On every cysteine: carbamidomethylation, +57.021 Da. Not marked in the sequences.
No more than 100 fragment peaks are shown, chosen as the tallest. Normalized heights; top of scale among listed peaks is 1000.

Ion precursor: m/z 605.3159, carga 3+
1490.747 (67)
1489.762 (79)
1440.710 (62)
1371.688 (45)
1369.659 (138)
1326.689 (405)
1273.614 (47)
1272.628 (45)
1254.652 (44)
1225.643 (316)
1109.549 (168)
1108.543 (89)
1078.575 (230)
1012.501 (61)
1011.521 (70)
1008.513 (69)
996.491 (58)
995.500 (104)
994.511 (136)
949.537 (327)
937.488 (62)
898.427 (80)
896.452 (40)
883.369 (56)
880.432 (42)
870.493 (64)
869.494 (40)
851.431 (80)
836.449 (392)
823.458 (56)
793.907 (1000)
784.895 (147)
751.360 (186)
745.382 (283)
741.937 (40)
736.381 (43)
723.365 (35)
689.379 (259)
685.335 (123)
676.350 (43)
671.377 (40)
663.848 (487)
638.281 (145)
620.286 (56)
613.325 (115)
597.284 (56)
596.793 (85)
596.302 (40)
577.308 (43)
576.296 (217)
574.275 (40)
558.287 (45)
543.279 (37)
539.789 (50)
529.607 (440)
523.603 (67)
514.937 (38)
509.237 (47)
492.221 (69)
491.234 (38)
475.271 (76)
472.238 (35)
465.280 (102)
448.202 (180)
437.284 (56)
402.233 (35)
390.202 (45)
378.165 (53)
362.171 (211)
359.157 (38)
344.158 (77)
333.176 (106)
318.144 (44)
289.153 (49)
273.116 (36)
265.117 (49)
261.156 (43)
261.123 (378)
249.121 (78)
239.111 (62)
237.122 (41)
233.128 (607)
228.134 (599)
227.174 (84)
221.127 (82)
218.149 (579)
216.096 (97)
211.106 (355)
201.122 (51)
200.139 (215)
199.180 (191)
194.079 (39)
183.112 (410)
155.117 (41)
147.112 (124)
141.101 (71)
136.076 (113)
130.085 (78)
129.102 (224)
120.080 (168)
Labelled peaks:
120.080,imm. F
129.102,y1-H2O
130.085,y1-NH3
136.076,imm. Y
147.112,y1
200.139,a2
201.122,y2-NH3
211.106,b2-NH3
218.149,y2
221.127,internal TF-CO
228.134,b2
233.128,internal PY-CO
237.122,internal YT-CO
249.121,internal TF
261.123,internal PY
265.117,internal YT
333.176,y3
344.158,internal PYT-H2O
359.157,internal KDD
362.171,internal PYT
378.165,internal TFE
390.202,internal FEL
448.202,y4
472.238,internal LKDD
475.271,y8(2+)
509.237,internal PYTF
529.607,y13(3+)
539.789,y9(2+)
558.287,y5-H2O
576.296,y5
613.325,y10(2+)
638.281,internal PYTFE
663.848,y11(2+)
671.377,y6-H2O
689.379,y6
745.382,y12(2+)
751.360,internal PYTFEL
784.895,y13-H2O(2+)
793.907,y13(2+)
836.449,y7
949.537,y8
1078.575,y9
1225.643,y10
1326.689,y11
1489.762,y12
Proposed sequence: LNPYTFELFLKDDAK
Match probability: 99%
Modified residues: none; Precursor mass error: -2.2 ppm; Share of listed intensity explained: 71%; Observed mass: 1812.926 Da

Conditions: The peptides result from digestion with trypsin. Setup: LTQ Orbitrap Elite, HCD.